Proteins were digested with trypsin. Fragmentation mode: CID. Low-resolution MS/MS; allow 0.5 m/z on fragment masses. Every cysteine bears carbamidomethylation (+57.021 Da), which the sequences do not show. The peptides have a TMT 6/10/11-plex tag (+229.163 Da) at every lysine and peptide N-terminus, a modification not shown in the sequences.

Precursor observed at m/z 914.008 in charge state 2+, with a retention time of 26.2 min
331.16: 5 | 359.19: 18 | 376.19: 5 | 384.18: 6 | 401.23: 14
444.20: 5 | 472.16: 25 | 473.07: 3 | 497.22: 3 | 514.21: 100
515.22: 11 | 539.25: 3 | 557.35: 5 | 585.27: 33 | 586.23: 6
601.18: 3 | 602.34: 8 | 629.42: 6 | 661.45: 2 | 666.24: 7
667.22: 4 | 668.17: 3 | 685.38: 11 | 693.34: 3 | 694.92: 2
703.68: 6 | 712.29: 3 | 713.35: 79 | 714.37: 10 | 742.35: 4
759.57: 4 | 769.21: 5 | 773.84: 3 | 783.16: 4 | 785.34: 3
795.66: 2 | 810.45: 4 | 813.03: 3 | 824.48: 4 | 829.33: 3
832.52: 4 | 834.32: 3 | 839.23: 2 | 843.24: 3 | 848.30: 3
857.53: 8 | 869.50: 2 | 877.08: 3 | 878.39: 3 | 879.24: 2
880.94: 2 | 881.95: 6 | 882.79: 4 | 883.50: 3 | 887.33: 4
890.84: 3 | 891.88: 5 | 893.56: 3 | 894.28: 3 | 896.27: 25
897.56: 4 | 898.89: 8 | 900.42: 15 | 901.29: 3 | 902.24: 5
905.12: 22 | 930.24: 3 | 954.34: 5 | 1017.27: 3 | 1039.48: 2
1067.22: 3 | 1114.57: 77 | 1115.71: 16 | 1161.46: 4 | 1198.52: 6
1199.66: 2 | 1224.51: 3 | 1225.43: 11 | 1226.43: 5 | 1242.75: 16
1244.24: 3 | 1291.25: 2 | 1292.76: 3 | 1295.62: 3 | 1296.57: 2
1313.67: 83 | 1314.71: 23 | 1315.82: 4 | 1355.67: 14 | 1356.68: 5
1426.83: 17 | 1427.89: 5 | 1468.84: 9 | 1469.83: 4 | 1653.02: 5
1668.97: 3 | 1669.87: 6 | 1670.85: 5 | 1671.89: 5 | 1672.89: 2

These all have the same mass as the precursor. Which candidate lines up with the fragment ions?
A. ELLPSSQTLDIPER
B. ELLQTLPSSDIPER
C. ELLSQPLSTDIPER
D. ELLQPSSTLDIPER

D: ELLQPSSTLDIPER.

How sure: 99%
Peak assignments:
331.16: a1
359.19: b1
384.18: y3-NH3
401.23: y3
444.20: a2
472.16: b2
473.07: b2 13C
497.22: y4-NH3
514.21: y4
515.22: y4 13C
557.35: a3
585.27: b3
586.23: b3 13C
629.42: y5
685.38: a4
713.35: b4
714.37: b4 13C
742.35: y6
810.45: b5
869.50: a6
897.56: b6
905.12: precursor-H2O 2+
1114.57: y10
1115.71: y10 13C
1198.52: b9
1199.66: b9 13C
1224.51: y11-H2O
1225.43: y11-NH3
1226.43: y11-NH3 13C
1242.75: y11
1295.62: b10-H2O
1313.67: b10
1314.71: b10 13C
1355.67: y12
1356.68: y12 13C
1426.83: b11
1427.89: b11 13C
1468.84: y13
1469.83: y13 13C
1653.02: b13